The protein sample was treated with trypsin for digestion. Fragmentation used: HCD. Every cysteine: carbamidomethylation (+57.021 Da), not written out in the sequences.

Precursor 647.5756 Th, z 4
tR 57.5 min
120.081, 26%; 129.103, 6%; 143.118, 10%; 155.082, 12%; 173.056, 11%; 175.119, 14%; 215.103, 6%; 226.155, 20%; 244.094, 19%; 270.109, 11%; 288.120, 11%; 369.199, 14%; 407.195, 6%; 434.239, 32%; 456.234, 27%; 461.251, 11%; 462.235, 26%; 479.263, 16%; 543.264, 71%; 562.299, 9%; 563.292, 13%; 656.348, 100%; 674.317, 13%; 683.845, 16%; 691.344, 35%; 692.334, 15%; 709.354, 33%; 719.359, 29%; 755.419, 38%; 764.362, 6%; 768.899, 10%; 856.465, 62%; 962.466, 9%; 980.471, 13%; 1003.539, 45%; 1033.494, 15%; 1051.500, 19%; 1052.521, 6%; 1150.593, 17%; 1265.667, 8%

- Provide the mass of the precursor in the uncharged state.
  That works out to 2586.273 Da: (m/z − 1.00728) × 4.

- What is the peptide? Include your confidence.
  * QPGPVTEVDGAVATDFFTVLSSGHR, confident, 98%

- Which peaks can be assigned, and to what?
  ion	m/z
y1 +R	175.119
y3 +GH	369.199
y4 +S	456.234
y5 +S	543.264
y6 +L	656.348
y7 +V	755.419
y8 +T	856.465
y9 +F	1003.539
y12²⁺ +TDF	683.845
y13²⁺ +A	719.359
y14²⁺ +V	768.899
b5	479.263
b7 +TE	709.354
b10 +VDG	980.471
b11 +A	1051.500
b5-H2O	461.251
b5-NH3	462.235
b6-H2O	562.299
b6-NH3	563.292
b7-H2O	691.344
b7-NH3	692.334
b10-H2O	962.466
b11-H2O	1033.494
internal PG	155.082
internal DG	173.056
internal VD	215.103
internal DGA	244.094
internal ATD-H2O	270.109
internal ATD	288.120
imm. F	120.081

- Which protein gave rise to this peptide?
  AP-5 complex subunit zeta-1 (AP5Z1, O43299), residues 207 to 231.

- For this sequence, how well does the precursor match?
  Using the theoretical m/z of 647.5751, one obtains an error of +0.7 ppm.